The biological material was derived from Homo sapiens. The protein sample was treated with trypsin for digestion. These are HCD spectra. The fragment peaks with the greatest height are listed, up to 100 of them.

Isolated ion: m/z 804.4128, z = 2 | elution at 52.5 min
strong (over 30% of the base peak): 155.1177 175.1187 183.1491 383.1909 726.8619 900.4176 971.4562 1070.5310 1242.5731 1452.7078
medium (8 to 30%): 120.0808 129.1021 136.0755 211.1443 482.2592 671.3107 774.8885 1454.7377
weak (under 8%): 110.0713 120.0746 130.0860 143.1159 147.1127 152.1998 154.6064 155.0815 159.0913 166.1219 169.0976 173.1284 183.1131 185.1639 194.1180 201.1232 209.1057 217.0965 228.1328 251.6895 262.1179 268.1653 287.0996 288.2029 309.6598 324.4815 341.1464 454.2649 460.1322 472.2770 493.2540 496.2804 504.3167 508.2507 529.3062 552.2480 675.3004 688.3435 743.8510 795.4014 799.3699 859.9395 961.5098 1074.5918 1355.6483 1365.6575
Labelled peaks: imm(F) 120.0808; imm(Y) 136.0755; y1 175.1187; internal PI-CO 183.1491; internal PI 211.1443; internal PIG 268.1653; internal PIGD 383.1909; internal PIGDV 482.2592; y4 508.2507; y5 671.3107; y13++ 726.8619; precursor-H2O++ 795.4014; y6 799.3699; y7 900.4176; y8 971.4562; y9 1070.5310; y11 1242.5731; y12 1355.6483; y13 1452.7078
Peptide matches: {"(ac)-LPIGDVATQYFADR": 0.90}
PTMs: acetylation on the N-terminus
Formula: C73H110N18O23
Monoisotopic mass: 1606.7991 Da
Precursor error: +7.4 ppm
Backbone bonds with an ion: 10 of 13
Protein match: T-complex protein 1 subunit eta (CCT7, Q99832)
Protein's organism: Homo sapiens
Neutral mass: 1606.811 Da